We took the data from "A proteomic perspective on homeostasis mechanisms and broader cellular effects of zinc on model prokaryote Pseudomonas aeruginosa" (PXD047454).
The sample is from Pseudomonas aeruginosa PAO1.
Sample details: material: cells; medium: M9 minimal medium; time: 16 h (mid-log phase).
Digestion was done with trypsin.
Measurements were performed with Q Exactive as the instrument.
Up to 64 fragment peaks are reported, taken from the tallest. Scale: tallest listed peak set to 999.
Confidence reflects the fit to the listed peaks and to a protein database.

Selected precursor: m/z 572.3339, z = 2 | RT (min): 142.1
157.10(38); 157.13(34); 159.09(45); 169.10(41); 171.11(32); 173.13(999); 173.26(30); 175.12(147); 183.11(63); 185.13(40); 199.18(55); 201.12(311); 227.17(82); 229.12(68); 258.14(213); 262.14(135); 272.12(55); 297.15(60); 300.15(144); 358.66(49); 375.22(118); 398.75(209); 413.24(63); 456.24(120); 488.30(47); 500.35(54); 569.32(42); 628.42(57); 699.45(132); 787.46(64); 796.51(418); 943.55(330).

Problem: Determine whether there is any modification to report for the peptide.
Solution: None.

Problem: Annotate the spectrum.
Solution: 173.13 [a2]; 943.55 [y9]; 201.12 [b2]; 258.14 [b3]; 300.15 [int DLA]; 262.14 [y2]; 375.22 [y3]; 227.17 [int II]; 229.12 [int DL]; 787.46 [y7]; 183.11 [b2-H2O]; 413.24 [int DLAI]; 272.12 [int GVD]; 199.18 [int II-CO]; 488.30 [y4]; 185.13 [int LA]; 157.10 [int GV]; 157.13 [int LA-CO]; 171.11 [int LG]

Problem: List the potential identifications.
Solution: SLGVDLAIIDK (prob. 0.99)
Probable second peptide in the scan: VTFPAQLIVR, charge 2, m/z 572.35; its peaks: 175.12 [y1]; 500.35 [y4]; 628.42 [y5]; 699.45 [y6]; 796.51 [y7]